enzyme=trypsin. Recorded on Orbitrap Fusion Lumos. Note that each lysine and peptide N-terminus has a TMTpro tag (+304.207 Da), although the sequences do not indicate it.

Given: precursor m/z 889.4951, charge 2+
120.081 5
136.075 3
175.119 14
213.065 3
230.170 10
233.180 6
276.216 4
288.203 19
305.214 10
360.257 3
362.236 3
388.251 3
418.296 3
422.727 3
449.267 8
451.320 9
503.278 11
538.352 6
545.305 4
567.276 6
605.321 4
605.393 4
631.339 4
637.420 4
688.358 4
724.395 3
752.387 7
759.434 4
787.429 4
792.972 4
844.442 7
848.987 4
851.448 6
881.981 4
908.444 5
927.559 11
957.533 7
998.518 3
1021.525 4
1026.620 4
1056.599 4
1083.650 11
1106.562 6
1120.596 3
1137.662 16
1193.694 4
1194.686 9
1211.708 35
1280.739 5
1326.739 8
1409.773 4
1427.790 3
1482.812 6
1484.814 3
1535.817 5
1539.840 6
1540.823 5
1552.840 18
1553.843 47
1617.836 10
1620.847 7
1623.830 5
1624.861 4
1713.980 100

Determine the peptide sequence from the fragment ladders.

The precursor's neutral mass is 1776.976 Da, given m/z 889.4951 and charge 2+.

y ions read from the C-terminal end; the starting point is water plus a proton (19.018):
y1 175.119: +156.101 = R
y2 288.203: +113.084 = L/I
y4 545.305: +257.102 = a gap, perhaps A + W, or E + Q
y? 927.559: +382.254 = a gap, left open
y? 1026.620: +99.061 = V
y? 1083.650: +57.030 = G
y? 1211.708: +128.058 = Q
y? 1326.739: +115.031 = D
Last y -> MH+ (whole peptide): 451.24 = M(+15.99) with the terminal +304.21

Series: b; read from: N-terminus; start: a proton (1.007):
b2 567.276: +566.269 = a gap, perhaps D + M(+15.99), or M + M, after taking off the terminal +304.21
b? 908.444: +341.168 = a gap, left open
b? 1021.525: +113.081 = L/I
b? 1120.596: +99.071 = V

The complement of y 927.559 lies 57.01 from b 908.444: G
The complement of y 545.305 lies 113.09 from b 1120.596: L/I

Sequence with mass gaps: M(ox)DQGVGLVL<257.102>LR. Read L as L or I.

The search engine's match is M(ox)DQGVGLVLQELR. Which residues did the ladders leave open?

257.102 = QE (calculated 257.101)
The peptide's calculated mass is 1776.973 Da.

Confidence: 99%
Fragment matches: y1+ (175.119), y2+ (288.203), whole tag (305.214), b2-CH4SO+ (503.278), y4+ (545.305), b2+ (567.276), b3-CH4SO+ (631.339), b4-CH4SO+ (688.358), b5-CH4SO+ (787.429), b6-CH4SO+ (844.442), b6+ (908.444), y8+ (927.559), b7-CH4SO+ (957.533), b7+ (1021.525), y9+ (1026.620), b8-CH4SO+ (1056.599), y10+ (1083.650), b8+ (1120.596), y11-H2O+ (1193.694), y11-NH3+ (1194.686), y11+ (1211.708), y12+ (1326.739)